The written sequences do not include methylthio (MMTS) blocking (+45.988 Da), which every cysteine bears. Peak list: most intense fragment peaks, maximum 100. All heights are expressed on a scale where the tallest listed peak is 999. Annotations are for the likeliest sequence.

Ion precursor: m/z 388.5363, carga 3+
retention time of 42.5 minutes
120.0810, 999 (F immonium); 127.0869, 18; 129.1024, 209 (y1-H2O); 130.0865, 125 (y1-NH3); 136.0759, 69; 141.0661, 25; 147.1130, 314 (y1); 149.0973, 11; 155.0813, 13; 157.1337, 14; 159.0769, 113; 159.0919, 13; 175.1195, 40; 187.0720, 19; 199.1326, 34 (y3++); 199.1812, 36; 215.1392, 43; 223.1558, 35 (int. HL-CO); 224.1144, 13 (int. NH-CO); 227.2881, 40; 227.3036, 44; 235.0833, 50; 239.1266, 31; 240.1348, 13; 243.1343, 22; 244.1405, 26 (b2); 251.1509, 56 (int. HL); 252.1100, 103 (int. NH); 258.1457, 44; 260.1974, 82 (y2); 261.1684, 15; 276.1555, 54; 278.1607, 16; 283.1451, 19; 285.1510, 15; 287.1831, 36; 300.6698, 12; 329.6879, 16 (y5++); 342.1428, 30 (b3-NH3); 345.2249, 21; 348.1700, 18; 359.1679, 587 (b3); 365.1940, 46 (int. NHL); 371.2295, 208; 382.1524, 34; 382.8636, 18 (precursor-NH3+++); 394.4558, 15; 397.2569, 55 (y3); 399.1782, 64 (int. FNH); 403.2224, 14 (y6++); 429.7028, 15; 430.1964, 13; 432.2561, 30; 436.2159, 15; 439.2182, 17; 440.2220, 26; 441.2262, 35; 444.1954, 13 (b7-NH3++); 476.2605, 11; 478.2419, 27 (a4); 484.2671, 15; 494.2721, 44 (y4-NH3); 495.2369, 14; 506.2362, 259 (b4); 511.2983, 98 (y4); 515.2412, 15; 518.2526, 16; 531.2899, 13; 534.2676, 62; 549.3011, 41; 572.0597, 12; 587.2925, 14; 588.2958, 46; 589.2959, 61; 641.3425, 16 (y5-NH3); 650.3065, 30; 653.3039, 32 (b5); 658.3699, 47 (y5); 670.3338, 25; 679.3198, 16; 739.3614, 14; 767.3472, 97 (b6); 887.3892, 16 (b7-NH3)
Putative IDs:
1. RSDFFNHLK 99%
Molecular formula: C53H78N16O14 | Matched intensity: 67% | Observed mass: 1162.587 Da | Residues the ladder does not order: R1-S2

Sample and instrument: The specimen is from Arabidopsis thaliana. Experimental condition: strain: Col-0; material: seedlings, 7-day-old; extract: streptavidin pull-down of biotinylated proteins, on-bead trypsin digest. Cleaved with trypsin. MS instrument: Orbitrap Exploris 480 | fragmentation: HCD.